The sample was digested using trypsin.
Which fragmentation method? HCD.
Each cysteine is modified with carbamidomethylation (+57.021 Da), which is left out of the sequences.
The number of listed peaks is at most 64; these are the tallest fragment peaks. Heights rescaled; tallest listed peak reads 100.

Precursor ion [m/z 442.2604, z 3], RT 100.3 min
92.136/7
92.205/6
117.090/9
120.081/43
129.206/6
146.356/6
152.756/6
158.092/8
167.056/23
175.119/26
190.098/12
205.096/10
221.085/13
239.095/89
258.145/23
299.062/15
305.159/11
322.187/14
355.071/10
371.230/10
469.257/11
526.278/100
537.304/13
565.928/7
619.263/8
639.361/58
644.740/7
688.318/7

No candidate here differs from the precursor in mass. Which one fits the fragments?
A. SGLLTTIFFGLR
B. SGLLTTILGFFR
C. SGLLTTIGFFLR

Option B.

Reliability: 99%
Interpreted peaks: 120.081 = immonium F, 158.092 = y1-17, 175.119 = y1, 205.096 = int GF, 258.145 = b3, 305.159 = y2-17, 322.187 = y2, 371.230 = b4, 469.257 = y3, 526.278 = y4, 639.361 = y5